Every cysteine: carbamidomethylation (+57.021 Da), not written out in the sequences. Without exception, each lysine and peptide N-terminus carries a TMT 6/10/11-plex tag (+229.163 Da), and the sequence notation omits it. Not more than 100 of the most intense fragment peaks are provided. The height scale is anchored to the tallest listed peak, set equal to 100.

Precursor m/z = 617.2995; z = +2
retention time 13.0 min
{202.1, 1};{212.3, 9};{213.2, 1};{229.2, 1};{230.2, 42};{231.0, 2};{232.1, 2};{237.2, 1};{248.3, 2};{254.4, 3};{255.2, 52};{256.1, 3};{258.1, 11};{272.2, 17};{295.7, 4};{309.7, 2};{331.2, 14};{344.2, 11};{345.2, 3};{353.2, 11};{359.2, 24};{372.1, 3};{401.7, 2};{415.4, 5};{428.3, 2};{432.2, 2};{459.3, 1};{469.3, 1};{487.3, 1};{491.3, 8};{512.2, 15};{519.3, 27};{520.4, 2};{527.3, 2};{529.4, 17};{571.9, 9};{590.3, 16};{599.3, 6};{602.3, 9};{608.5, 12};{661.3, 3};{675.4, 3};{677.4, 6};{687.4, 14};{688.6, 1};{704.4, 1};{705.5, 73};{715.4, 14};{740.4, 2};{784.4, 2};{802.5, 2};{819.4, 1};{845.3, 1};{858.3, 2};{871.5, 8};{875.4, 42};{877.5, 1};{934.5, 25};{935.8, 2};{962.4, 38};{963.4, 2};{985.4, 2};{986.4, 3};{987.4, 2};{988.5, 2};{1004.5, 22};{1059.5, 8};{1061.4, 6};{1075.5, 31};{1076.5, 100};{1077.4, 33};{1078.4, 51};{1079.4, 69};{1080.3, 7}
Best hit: ECVSPCPR
Conf.: very strong
Other possibilities: -
Modifications: only the fixed ones; Calculated mass: 1232.5845 Da; Precursor error: -0.0 ppm; Intensity explained: 47%; Bond coverage: 6 of 7; Protein match: von Willebrand factor (Vwf, Q8CIZ8); Position in protein: 303-310; Organism: Mus musculus; Stretches of unproven order: V3-S4
Labelled peaks: {"y2": 272.2, "y3": 432.2, "y4": 529.4, "y6": 715.4, "y7": 875.4, "b1": 359.2, "b2": 519.3, "b4": 705.5, "b5": 802.5, "b6": 962.4, "b7": 1059.5, "y2-NH3": 255.2, "y4-NH3": 512.2, "y5-NH3": 599.3, "b4-H2O": 687.4, "b5-H2O": 784.4, "a1": 331.2, "a2": 491.3, "a3": 590.3, "a4": 677.4, "a6": 934.5, "p-H2O²⁺": 608.5, "b2 isotope": 520.4, "b6 isotope": 963.4}

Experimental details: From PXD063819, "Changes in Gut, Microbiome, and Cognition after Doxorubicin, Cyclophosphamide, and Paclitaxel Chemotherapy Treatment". Sample from Mus musculus. The protease used was trypsin. Spectra from Orbitrap Eclipse. MS2 resolution: low (0.5 m/z tolerance).